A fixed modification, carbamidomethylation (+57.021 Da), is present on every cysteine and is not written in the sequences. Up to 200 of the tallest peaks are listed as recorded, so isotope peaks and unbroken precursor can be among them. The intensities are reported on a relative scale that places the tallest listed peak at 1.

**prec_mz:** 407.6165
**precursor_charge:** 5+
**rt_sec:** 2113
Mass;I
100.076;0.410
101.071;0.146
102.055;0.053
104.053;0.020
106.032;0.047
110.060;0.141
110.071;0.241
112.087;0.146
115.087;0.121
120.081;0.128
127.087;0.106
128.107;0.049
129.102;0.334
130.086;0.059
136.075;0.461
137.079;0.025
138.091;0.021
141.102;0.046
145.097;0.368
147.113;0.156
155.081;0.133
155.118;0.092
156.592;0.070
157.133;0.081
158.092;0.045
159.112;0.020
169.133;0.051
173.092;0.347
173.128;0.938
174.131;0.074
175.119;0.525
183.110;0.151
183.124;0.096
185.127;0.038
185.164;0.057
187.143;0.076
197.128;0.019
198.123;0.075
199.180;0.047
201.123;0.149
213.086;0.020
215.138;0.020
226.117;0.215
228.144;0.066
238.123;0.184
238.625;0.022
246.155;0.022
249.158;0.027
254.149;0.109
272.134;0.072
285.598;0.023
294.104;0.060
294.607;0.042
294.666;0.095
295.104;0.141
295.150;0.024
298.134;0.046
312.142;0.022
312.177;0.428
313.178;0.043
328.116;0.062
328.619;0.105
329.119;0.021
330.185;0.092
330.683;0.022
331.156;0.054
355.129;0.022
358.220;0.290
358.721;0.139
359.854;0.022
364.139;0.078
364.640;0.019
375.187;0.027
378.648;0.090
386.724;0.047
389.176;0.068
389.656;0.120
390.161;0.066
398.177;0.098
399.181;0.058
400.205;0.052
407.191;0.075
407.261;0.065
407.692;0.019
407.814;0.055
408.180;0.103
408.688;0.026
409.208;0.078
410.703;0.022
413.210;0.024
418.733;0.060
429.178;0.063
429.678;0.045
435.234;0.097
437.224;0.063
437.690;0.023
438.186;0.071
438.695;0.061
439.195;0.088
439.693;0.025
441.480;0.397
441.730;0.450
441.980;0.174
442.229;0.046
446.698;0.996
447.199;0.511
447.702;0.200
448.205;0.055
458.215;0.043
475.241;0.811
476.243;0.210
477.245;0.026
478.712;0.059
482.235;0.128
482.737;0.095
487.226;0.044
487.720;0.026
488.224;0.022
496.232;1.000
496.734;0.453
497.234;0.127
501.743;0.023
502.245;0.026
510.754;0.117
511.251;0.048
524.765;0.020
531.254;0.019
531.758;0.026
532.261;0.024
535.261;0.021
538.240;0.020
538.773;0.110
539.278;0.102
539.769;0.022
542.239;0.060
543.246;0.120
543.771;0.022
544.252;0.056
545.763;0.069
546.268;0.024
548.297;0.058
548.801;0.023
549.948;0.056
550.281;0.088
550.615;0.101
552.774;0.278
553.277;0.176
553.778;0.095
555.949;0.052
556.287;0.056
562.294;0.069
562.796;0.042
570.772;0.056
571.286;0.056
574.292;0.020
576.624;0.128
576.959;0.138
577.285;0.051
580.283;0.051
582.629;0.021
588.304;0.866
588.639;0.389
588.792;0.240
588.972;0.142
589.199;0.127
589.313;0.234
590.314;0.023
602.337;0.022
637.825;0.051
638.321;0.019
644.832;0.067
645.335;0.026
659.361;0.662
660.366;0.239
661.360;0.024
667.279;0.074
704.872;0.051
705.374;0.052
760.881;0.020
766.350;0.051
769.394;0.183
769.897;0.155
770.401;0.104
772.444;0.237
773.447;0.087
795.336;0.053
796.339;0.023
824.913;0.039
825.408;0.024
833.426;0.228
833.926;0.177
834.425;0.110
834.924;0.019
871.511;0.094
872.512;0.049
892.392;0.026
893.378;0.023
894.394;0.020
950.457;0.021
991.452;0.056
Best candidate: ATVPQEERHDVIALYHR
Reliability: confident
Precursor error: +0.9 ppm
Intensity explained: 37%
Protein: Membrane metallo-endopeptidase-like 1 (MMEL1, Q495T6)
Protein positions: 318-334
Observed mass: 2033.046 Da
Order taken from the database: A1-T2, E7-H9
Peak identities:
ion	m/z
immonium Q	101.07
immonium E	102.06
immonium H	110.07
immonium R-NH3	112.09
immonium Y	136.08
immonium Y 13C	137.08
a_2	145.10
b_2-H2O	155.08
y_2++	156.59
y_1-NH3	158.09
b_2	173.09
y_1	175.12
y_3++	238.12
y_3++ 13C	238.63
b_3-H2O	254.15
y_4++	294.67
y_2-NH3	295.15
y_2	312.18
y_2 13C	313.18
y_5++	330.19
y_5++ 13C	330.68
y_6++	386.72
y_3-NH3	458.22
y_3	475.24
y_3 13C	476.24
y_3 13C2	477.25
b_9++	524.77
y_13+++	555.95
y_13+++ 13C	556.29
y_14+++	588.30
y_14+++ 13C	588.64
y_14+++ 13C2	588.97
y_5	659.36
y_5 13C	660.37
y_11++	704.87
y_11++ 13C	705.37
y_12-NH3++	760.88
y_12++	769.39
y_12++ 13C	769.90
y_12++ 13C2	770.40
y_6	772.44
y_6 13C	773.45
y_13-NH3++	824.91
y_13-NH3++ 13C	825.41
y_13++	833.43
y_13++ 13C	833.93
y_13++ 13C2	834.43
y_13++ 13C3	834.92
y_7	871.51
y_7 13C	872.51

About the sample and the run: Source organism: Homo sapiens. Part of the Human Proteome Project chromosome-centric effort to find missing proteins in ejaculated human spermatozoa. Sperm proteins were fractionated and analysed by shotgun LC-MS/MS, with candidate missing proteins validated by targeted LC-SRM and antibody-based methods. Conditions of this sample: material: ejaculated spermatozoa. Protease used: trypsin. How were the ions fragmented? By HCD.